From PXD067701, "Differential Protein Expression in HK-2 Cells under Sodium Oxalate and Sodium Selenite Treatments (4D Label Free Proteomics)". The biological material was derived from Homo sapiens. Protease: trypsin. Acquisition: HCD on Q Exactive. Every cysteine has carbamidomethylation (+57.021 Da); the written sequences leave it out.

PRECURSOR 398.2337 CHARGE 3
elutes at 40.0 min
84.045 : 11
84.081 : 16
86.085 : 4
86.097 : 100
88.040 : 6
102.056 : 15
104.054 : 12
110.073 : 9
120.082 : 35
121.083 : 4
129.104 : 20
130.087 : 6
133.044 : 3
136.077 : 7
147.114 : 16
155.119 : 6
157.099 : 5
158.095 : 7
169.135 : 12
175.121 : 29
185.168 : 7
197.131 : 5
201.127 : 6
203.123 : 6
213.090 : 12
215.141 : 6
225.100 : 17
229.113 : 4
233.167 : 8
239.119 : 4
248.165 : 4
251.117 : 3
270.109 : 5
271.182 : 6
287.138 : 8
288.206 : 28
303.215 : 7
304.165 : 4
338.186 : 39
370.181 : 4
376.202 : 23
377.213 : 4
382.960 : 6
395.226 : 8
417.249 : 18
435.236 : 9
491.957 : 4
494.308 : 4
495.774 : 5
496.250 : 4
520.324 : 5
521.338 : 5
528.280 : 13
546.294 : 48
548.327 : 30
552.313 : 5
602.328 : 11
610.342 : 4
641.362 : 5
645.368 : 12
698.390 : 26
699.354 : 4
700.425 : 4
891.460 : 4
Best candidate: SHLPLVEELR, probability 0.99
Modified residues: none; Elemental formula: C53H89N15O16; Precursor mass error: +15.1 ppm; Matched intensity: 51%; Source protein: DNA replication licensing factor MCM2 (MCM2, P49736); Residues: 286-295; Measured neutral mass: 1191.679 Da; Peptide ends: one end was not made by the enzyme; Order taken from the database: S1-H2
Peak assignments: 86.097 = imm L/I | 546.294 = y4 | 338.186 = b3 | 548.327 = b5 | 175.121 = y1 | 288.206 = y2 | 417.249 = y3 | 225.100 = b2 | 102.056 = imm E | 528.280 = y4-H2O | 645.368 = y5 | 84.045 = imm E-H2O | 435.236 = b4 | 110.073 = imm H | 158.095 = y1-NH3 | 271.182 = y2-NH3